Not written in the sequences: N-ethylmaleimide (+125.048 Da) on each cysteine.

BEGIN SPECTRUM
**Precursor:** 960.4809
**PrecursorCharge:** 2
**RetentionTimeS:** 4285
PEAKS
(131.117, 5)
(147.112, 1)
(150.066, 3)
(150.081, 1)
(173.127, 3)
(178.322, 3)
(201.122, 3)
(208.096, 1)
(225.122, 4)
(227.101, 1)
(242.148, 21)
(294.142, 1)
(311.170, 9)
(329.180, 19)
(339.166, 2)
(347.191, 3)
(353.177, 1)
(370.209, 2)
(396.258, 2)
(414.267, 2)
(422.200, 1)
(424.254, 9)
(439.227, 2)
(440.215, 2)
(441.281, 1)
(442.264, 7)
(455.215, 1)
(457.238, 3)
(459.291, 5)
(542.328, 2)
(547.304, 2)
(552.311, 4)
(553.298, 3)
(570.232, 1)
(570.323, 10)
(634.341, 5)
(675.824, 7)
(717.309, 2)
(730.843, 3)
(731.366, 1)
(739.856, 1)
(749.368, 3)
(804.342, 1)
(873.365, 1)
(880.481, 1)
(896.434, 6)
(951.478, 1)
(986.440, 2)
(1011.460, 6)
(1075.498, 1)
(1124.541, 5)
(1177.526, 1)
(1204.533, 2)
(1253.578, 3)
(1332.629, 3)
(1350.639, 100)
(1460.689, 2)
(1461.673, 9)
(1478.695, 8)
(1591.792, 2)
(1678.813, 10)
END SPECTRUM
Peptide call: LQSLQPELDFDSSIAEK, near certain
Modifications: none | Formula: C84H134N20O31 | Calculated monoisotopic mass: 1918.9524 Da | Error: -2.7 ppm | Backbone bonds with an ion: 14 of 16 | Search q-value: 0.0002 | Measured neutral mass: 1918.947 Da
Peak identities: 147.11 [y1 +K], 347.19 [y3 +AE], 547.30 [y5 +SI], 634.34 [y6 +S], 749.37 [y7 +D], 896.43 [y8 +F], 1011.46 [y9 +D], 1124.54 [y10 +L], 1253.58 [y11 +E], 1350.64 [y12 +P], 675.82 [y12^2], 1478.70 [y13 +Q], 739.86 [y13^2], 1591.79 [y14 +L], 1678.81 [y15 +S], 242.15 [b2 +LQ], 329.18 [b3 +S], 442.26 [b4 +L], 570.32 [b5 +Q], 1460.69 [b13], 731.37 [y7-H2O], 1332.63 [y12-H2O], 1461.67 [y13-NH3], 730.84 [y13-H2O^2], 225.12 [b2-NH3], 311.17 [b3-H2O], 424.25 [b4-H2O], 552.31 [b5-H2O], 553.30 [b5-NH3], 414.27 [a4], 542.33 [a5], 951.48 [precursor-H2O^2], 173.13 [internal SL-CO], 201.12 [internal SL], 227.10 [internal PE], 455.22 [internal PELD], 457.24 [internal QSLQ], 717.31 [internal PELDFD]

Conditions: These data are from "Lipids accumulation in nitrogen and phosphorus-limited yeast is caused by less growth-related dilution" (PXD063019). Species in the dataset: Yarrowia lipolytica and Rhodotorula toruloides. Sample details: strain: IFO0880; material: cells; method: label-free data-dependent acquisition, Orbitrap Fusion Lumos. Peptides were generated by digestion with trypsin. Tandem mass spectra were obtained by HCD.